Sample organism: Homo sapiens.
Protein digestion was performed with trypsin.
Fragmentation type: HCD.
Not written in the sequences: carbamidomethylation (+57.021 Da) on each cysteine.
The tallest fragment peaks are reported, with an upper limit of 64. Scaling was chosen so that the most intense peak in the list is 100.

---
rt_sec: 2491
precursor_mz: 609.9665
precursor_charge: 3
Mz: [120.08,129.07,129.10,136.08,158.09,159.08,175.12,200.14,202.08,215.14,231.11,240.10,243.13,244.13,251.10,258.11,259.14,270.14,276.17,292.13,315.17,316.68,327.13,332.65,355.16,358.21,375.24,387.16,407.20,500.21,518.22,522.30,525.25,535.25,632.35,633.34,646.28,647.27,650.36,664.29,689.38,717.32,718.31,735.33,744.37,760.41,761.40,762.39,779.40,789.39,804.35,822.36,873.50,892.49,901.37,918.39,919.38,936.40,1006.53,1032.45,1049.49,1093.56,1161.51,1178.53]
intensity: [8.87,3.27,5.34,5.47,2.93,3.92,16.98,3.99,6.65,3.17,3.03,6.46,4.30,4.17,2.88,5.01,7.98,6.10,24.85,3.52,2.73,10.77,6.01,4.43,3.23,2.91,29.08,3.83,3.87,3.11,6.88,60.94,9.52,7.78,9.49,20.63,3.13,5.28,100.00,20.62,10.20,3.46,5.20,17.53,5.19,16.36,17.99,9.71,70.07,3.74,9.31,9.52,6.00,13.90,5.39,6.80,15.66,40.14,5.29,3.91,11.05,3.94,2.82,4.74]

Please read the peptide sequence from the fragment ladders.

For precursor m/z 609.9665 and charge 3+: neutral mass 1826.878 Da.

Series: y; read from: C-terminus; start: water plus a proton (19.018):
y1 175.12: +156.10 = R
y2 276.17: +101.05 = T
y3 375.24: +99.07 = V
y4 522.30: +147.06 = F
y5 650.36: +128.06 = Q
y6 779.40: +129.04 = E
y7 892.49: +113.09 = L/I
y8 1006.53: +114.04 = N
y9 1093.56: +87.03 = S
How far from the last y ion to MH+? 734.32 = a gap (residues unknown)

Stepping through the b ions from the N-terminus, beginning from a proton (1.007):
b2 244.13: +243.12 = perhaps D + K, or R + S (order unknown)
b3 407.20: +163.07 = Y
b4 535.25: +128.05 = Q
b5 664.29: +129.04 = E
b6 735.33: +71.04 = A
b7 822.36: +87.03 = S
b8 936.40: +114.04 = N
b9 1049.49: +113.09 = L/I
b10 1178.53: +129.04 = E

These singly charged ions give only part of the sequence: {243.12}YQEASNLEQFVTR. L is written for L/I.

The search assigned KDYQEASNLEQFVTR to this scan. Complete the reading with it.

Gap 243.12 -> KD (243.122)
Peptide mass: 1826.880 Da (calculated).

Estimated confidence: very high, 99%
Ion assignments: 175.12: y1 +R | 276.17: y2 +T | 375.24: y3 +V | 522.30: y4 +F | 650.36: y5 +Q | 779.40: y6 +E | 892.49: y7 +L | 1006.53: y8 +N | 1093.56: y9 +S | 244.13: b2 +KD | 407.20: b3 +Y | 535.25: b4 +Q | 664.29: b5 +E | 332.65: b5²⁺ | 735.33: b6 +A | 822.36: b7 +S | 936.40: b8 +N | 1049.49: b9 +L | 525.25: b9²⁺ | 1178.53: b10 +E | 158.09: y1-NH3 | 259.14: y2-NH3 | 358.21: y3-NH3 | 632.35: y5-H2O | 633.34: y5-NH3 | 316.68: y5-H2O²⁺ | 761.40: y6-H2O | 518.22: b4-NH3 | 646.28: b5-H2O | 647.27: b5-NH3 | 717.32: b6-H2O | 718.31: b6-NH3 | 804.35: b7-H2O | 918.39: b8-H2O | 919.38: b8-NH3 | 1161.51: b10-NH3 | 159.08: int AS | 202.08: int SN | 215.14: int LE-CO | 240.10: int QE-H2O | 243.13: int LE | 258.11: int QE | 292.13: int YQ | 315.17: int SNL | 120.08: imm F | 136.08: imm Y